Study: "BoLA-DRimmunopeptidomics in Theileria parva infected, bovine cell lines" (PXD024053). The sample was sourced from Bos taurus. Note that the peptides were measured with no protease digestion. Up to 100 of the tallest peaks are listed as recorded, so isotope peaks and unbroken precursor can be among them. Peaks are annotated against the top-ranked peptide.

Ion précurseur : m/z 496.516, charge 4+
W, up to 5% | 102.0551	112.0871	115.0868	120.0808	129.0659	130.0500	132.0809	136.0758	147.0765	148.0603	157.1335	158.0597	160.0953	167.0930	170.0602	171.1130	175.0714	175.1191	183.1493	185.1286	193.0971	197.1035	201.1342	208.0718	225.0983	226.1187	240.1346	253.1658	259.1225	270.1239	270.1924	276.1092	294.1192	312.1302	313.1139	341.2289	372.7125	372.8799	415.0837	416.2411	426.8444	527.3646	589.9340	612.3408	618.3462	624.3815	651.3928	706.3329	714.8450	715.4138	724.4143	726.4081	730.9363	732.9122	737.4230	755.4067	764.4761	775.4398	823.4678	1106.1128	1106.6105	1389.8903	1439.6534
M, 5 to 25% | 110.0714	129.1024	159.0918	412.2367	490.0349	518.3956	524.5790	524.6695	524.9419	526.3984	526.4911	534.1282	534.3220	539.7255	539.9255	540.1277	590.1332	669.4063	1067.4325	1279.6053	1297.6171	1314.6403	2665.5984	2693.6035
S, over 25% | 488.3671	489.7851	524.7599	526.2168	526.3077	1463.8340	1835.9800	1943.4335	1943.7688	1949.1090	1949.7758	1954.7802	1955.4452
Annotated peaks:
148.0603 y1 +E
1314.6403 y11
714.8450 y12++ +N
185.1286 b2 +AI
341.2289 b3 +R
669.4063 b6 +ITN
1835.9800 b16
130.0500 y1-H2O
1297.6171 y11-NH3
706.3329 y12-NH3++
651.3928 b6-H2O
157.1335 a2
102.0551 imm(E)
112.0871 imm(R-NH3)
Leading candidate: AIRITNPNARLRSEENE (90%)
Calculated mass: 1982.0293 Da; Explained intensity: 9%; Cleavages seen: 5 of 16; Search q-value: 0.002; Protein: Large ribosomal subunit protein eL32 (RPL32, Q3SZQ6); Location: 119-135